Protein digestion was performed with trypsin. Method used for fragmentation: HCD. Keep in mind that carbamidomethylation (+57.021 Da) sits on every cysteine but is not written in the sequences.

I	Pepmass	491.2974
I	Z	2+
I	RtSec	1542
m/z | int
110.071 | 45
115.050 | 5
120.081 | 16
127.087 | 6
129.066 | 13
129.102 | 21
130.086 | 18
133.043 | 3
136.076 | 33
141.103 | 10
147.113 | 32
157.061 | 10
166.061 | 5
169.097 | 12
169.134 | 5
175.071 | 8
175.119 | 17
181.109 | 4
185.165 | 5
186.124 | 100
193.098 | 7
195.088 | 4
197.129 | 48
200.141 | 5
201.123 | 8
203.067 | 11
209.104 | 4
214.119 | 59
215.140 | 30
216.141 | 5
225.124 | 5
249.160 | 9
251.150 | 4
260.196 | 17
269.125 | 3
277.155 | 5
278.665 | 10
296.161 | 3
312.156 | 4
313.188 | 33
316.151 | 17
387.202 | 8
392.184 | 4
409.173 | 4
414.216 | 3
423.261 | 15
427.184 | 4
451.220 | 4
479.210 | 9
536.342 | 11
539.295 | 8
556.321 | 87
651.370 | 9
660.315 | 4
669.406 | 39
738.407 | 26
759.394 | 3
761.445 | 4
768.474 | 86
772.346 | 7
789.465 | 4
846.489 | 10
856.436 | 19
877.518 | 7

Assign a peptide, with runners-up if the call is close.
NVVIPGNIR
Confidence in the match: 0.98
Close rivals: n/a

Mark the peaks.
175.119 -> y1+ | 186.124 -> a2+ | 214.119 -> b2+ | 269.125 -> int. PGN | 278.665 -> y5++ | 296.161 -> b3-NH3+ | 313.188 -> b3+ | 539.295 -> y5-NH3+ | 556.321 -> y5+ | 669.406 -> y6+ | 768.474 -> y7+ | 789.465 -> b8-H2O+